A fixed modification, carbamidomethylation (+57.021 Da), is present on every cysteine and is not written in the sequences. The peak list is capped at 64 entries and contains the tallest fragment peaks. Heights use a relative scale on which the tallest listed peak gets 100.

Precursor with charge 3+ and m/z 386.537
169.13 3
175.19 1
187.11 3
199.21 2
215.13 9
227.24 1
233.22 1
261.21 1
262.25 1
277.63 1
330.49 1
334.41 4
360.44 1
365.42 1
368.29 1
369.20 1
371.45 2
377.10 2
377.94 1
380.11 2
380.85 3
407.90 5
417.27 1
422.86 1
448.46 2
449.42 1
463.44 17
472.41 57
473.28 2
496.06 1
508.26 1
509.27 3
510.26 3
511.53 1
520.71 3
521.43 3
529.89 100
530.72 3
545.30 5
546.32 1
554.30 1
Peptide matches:
  VDEFIHLER (99%)
Chemical formula: C52H80N14O16
Calculated mass: 1156.5877 Da
Share of listed intensity explained: 76%
Bond coverage: 4 of 8
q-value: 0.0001
Residues whose order the peaks leave open: I5-R9
Peaks accounted for: {"a2": 187.11, "b2": 215.13, "y5^2": 334.41, "y6^2": 407.90, "y7-H2O^2": 463.44, "y7^2": 472.41, "y8^2": 529.89}

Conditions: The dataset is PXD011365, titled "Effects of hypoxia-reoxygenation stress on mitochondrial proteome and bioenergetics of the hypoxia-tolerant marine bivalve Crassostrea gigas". The sample material stems from Magallana gigas. Sample conditions: material: gill mitochondria; extract: phosphoprotein-enriched mitochondrial proteins. The proteins had been digested by trypsin. Fragments were measured at unit resolution, so match them within 0.5 m/z.